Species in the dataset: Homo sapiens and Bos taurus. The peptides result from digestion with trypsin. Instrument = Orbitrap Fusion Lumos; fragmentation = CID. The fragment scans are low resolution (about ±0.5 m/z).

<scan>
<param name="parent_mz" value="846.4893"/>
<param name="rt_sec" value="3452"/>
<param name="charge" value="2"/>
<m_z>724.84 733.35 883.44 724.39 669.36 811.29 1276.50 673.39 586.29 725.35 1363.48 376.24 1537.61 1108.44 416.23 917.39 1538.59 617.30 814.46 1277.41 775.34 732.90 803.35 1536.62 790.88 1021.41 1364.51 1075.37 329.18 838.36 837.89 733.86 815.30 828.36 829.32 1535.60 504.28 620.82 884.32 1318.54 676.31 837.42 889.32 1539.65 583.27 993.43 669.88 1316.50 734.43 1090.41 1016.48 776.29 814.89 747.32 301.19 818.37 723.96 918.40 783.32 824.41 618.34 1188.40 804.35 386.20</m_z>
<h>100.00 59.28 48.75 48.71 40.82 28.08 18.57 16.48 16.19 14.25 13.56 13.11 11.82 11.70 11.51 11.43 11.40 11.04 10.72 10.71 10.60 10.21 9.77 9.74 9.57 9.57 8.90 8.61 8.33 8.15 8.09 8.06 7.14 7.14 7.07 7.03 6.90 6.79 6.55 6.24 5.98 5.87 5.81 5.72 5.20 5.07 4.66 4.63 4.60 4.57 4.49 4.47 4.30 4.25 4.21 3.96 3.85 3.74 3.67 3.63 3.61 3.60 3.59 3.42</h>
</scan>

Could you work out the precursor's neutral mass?
With 1.00728 as the proton mass, (m/z − 1.00728) × 2 = 1690.964 Da.

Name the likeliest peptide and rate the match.
[TMT6plex]-VSPYVNGEIQK[TMT6plex] (high)

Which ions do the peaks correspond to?
376.24 y1, 504.28 y2, 617.30 y3, 803.35 y5, 917.39 y6, 1016.48 y7, 1276.50 y9, 329.18 b1, 416.23 b2, 676.31 b4, 775.34 b5, 889.32 b6, 1075.37 b8, 1188.40 b9, 1316.50 b10, 673.39 y10-H2O(2+), 301.19 a1, 747.32 a5, 837.42 precursor-H2O(2+), 838.36 precursor-NH3(2+), 618.34 y3 M+1, 776.29 b5 M+1, 804.35 y5 M+1, 1277.41 y9 M+1

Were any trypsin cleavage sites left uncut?
No.

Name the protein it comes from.
Interferon-induced 35 kDa protein (IFI35, P80217, Homo sapiens), residues 211 to 221.